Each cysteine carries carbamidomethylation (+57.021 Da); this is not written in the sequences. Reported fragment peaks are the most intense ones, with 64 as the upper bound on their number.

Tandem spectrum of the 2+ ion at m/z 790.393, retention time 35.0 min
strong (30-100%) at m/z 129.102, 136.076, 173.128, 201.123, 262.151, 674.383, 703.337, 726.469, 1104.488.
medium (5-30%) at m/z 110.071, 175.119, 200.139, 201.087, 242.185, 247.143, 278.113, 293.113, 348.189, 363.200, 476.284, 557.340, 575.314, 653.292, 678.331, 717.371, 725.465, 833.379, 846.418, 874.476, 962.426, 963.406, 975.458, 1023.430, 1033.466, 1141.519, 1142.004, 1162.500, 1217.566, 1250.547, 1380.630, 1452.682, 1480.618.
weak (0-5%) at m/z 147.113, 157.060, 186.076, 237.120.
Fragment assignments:
ion	m/z
y1	175.119
y5	557.340
y6	717.371
y7	846.418
y8	975.458
y9	1104.488
y10	1217.566
y11	1380.630
b2	200.139
b3	363.200
b4	476.284
b8	1023.430
b12(2+)	703.337
int AYL	348.189
immonium Y	136.076
ID: KAYLEEECPATLR
Chance of being right: 99%
Modified residues: only the fixed ones | Backbone bonds with an ion: 8 of 12 | Peptide ends: one end was not made by the enzyme

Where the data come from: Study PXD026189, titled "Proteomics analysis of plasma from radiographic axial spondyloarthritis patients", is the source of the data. Taxon: Homo sapiens. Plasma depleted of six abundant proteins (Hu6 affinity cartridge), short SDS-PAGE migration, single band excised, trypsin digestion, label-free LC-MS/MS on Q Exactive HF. Experimental condition: material: depleted plasma; time: baseline; treatment: none (pre-treatment); clinical group: axial spondyloarthritis, responder. Digest: trypsin. The measurements were made on Q Exactive HF.